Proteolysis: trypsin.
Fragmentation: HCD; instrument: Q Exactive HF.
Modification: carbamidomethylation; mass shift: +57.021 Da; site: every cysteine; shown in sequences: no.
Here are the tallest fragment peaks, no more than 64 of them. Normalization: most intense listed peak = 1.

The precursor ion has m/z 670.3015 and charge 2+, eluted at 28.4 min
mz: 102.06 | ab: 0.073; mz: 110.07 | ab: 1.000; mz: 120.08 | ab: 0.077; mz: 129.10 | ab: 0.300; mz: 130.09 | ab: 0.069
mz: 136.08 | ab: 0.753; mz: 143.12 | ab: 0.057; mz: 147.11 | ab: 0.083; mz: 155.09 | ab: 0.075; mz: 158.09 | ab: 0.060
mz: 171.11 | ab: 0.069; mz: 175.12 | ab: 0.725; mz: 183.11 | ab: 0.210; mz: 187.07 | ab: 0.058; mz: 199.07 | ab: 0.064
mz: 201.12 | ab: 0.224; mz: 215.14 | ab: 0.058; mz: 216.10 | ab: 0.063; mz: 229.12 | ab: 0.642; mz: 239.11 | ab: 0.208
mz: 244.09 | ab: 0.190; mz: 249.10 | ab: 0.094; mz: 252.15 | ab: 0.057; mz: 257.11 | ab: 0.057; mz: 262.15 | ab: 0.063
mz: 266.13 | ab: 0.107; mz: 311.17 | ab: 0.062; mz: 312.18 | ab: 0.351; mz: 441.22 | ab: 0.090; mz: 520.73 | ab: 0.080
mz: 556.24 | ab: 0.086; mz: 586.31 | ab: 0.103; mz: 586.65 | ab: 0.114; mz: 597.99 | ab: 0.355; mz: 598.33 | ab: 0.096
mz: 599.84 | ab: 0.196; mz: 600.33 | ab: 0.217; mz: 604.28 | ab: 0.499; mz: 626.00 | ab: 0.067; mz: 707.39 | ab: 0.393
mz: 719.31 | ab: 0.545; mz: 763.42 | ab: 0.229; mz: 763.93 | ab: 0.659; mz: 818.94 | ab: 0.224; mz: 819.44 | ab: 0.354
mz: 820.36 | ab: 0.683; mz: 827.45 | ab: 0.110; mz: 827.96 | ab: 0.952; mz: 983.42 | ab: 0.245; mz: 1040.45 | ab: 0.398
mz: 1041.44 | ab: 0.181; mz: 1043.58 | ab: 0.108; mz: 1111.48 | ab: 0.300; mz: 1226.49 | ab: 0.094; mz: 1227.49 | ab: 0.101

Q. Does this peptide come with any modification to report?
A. None to report.

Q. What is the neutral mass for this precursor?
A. 1338.588 Da, the result of (m/z minus 1.00728) times 2.

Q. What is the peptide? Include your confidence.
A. {"LDAGYTDYEHR": "99%"}

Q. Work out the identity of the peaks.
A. 102.06: imm E, 110.07: imm H, 136.08: imm Y, 158.09: y1-NH3, 175.12: y1, 187.07: internal DA, 201.12: a2, 229.12: b2, 244.09: internal DAG, 312.18: y2, 441.22: y3, 520.73: y8++, 556.24: y9++, 604.28: y4, 719.31: y5, 820.36: y6, 983.42: y7, 1040.45: y8, 1111.48: y9, 1226.49: y10, 1227.49: y10 M+1

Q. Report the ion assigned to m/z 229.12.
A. Ion b2 is the peak at m/z 229.12: the first 2 residues (LD), charge 1+.

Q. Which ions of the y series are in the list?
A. y1, y2, y3, y4, y5, y6, y7, y8, y9 and y10.